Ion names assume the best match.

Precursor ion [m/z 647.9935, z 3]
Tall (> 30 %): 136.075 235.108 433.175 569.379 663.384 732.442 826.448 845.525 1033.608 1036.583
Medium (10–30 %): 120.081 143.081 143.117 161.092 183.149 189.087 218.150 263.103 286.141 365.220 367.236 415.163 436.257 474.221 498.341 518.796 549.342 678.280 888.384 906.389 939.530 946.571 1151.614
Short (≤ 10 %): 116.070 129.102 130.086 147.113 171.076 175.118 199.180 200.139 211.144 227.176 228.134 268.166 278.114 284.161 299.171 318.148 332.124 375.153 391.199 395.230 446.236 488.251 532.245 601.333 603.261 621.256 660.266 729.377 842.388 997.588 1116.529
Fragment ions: 147.11 y1 +K, 218.15 y2 +A, 365.22 y3 +F, 436.26 y4 +A, 549.34 y5 +I, 663.38 y6 +N, 826.45 y7 +Y, 939.53 y8 +L, 1036.58 y9 +P, 518.80 y9++, 1151.61 y10 +D, 189.09 b2 +ST, 375.15 b4 +GE, 474.22 b5 +V, 621.26 b6 +M[Oxidation], 678.28 b7 +G, 906.39 b9 +ID, 1116.53 b11 +PL, 129.10 y1-H2O, 130.09 y1-NH3, 200.14 y2-H2O, 171.08 b2-H2O, 660.27 b7-H2O, 842.39 b9-CH4SO, 888.38 b9-H2O, 161.09 a2, 183.15 PL-CO internal, 211.14 PL internal, 228.13 NI internal, 278.11 YN internal, 286.14 GEV internal, 299.17 NIA internal, 318.15 M[Oxidation]GI internal, 391.20 LYN internal, 433.18 GEVM[Oxidation] internal, 488.25 PLYN internal, 601.33 PLYNI internal, 120.08 imm(F), 136.08 imm(Y)
Leading candidate: STGEVM[Oxidation]GIDPLYNIAFAK
Probability correct: 0.99
Modified residues: oxidation on M6
Elemental formula: C87H136N20O28S
Precursor error: +1.7 ppm
Matched intensity: 56%
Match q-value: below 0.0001
From protein: Carbamoyl phosphate synthase arginine-specific large chain, chloroplastic (KIW84_057661, A0A9D5AP59)

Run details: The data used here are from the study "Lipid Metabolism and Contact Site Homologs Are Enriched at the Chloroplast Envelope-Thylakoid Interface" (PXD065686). This one is from Lathyrus oleraceus. Experimental condition: material: chloroplast membrane fraction; extract: sucrose gradient membrane fraction, in-gel tryptic digest. Digestion protease: trypsin. Instrument | Orbitrap Eclipse.